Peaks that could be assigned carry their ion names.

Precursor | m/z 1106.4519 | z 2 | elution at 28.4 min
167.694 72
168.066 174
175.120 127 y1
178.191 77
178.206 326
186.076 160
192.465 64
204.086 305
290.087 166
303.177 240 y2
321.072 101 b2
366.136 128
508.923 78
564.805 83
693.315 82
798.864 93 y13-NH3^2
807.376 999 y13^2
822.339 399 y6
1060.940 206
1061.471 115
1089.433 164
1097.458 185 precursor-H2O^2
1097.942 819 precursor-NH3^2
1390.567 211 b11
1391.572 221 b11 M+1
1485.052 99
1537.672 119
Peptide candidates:
1) C(cam)C(cam)YDGVRINHDETC(cam)EQR (0.90)
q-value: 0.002
Measured neutral mass: 2210.889 Da
Stretches of unproven order: Y3-D4, G5-D11, E12-E15

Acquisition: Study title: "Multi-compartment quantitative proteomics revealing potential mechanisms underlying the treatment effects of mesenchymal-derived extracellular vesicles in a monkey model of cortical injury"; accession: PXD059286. Taxonomy: Macaca mulatta. Conditions of this sample: material: depleted plasma; health: cortical injury of primary motor cortex; time: 14 days after injury (before second infusion). Digest: trypsin. Mass spectrometer Orbitrap Fusion Lumos, fragmentation HCD.